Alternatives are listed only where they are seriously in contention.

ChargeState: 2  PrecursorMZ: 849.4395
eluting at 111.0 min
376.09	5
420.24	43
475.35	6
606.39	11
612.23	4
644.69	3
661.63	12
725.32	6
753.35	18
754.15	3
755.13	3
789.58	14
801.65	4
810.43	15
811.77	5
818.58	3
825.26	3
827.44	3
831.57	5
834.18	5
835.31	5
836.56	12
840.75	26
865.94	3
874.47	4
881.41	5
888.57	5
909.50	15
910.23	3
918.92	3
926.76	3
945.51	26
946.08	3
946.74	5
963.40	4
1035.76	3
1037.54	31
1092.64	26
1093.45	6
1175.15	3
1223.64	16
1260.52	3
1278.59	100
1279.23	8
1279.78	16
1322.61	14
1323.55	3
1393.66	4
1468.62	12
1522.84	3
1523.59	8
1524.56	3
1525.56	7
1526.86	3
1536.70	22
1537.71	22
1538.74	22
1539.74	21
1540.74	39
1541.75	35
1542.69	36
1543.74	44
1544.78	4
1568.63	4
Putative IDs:
1. [TMTpro]-DWFGVQWVSNR (secure)
Modifications: a TMTpro tag on the N-terminus | Monoisotopic mass: 1696.8646 Da | Error: -0.1 ppm | Intensity explained: 52% | Protein: Rod outer segment membrane protein 1 (Rom1, P32958) | Residues: 176-186 | Species: Mus musculus | Measured neutral mass: 1696.864 Da | Order not shown by the fragments: S9-N10
Ion assignments:
376.09	y3
420.24	b1
475.35	y4
606.39	b2
661.63	y5
725.32	a3
753.35	b3
754.15	b3 iso1
789.58	y6
810.43	b4
840.75	prec-H2O^2
881.41	a5
888.57	y7
909.50	b5
945.51	y8
1037.54	b6
1092.64	y9
1093.45	y9 iso1
1223.64	b7
1260.52	y10-H2O
1278.59	y10
1322.61	b8
1323.55	b8 iso1
1523.59	b10
1524.56	b10 iso1

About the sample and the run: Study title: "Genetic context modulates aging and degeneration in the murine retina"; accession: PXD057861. The sample was obtained from Mus musculus. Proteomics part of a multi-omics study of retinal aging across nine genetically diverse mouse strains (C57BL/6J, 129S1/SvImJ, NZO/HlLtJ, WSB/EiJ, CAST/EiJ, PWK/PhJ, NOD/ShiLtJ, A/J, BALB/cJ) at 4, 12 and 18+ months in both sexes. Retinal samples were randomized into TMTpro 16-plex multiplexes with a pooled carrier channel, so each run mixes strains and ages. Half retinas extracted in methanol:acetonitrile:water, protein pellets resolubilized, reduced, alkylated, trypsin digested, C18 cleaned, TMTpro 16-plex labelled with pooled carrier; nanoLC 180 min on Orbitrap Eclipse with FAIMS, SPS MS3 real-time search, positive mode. Conditions of this sample: material: retina; mixed conditions: nine mouse strains at 4, 12 and 18 months, both sexes, plus pooled carrier channel. Cleaved with trypsin. Which instrument and fragmentation? Orbitrap Eclipse and CID. Low-resolution MS/MS; allow 0.5 m/z on fragment masses.